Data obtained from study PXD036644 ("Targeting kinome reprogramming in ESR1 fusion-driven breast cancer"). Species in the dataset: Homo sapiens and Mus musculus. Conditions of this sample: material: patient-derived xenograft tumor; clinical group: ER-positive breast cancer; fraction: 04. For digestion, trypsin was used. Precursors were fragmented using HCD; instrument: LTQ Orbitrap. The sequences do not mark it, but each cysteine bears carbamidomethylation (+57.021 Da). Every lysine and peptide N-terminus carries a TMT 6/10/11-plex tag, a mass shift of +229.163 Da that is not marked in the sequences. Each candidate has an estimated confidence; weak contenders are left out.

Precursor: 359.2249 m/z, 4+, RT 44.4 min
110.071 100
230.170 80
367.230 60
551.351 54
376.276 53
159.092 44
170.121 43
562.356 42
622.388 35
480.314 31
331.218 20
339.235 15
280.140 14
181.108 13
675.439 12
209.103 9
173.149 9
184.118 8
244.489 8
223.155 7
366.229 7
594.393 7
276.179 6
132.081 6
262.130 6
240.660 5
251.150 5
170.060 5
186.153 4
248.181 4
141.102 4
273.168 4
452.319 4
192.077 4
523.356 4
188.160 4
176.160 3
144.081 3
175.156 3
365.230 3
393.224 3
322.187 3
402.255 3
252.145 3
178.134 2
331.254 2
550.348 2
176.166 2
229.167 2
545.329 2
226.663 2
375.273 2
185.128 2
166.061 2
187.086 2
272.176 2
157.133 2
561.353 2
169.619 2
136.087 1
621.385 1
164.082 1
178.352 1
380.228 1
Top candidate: HLAAHLWK 0.99
PTMs: only the fixed ones
Formula: C63[13C]8H110N16[15N]2O13
Error: -0.3 ppm
Bond coverage: 7 of 7
Residues the ladder does not order: none
What each peak is:
110.071  imm H
157.133  internal LA-28
159.092  imm W
181.108  internal AH-28
184.118  b1^2+
185.128  internal LA
209.103  internal AH
223.155  internal HL-28
230.170  whole tag
240.660  b2^2+
251.150  internal HL
273.168  y2-17^2+
276.179  b3^2+
280.140  internal AAH
322.187  internal AHL
339.235  a1
367.230  b1
376.276  y1
380.228  b5^2+
393.224  internal LAAH
452.319  a2
480.314  b2
523.356  a3
545.329  y2-17
551.351  b3
562.356  y2
594.393  a4
622.388  b4
675.439  y3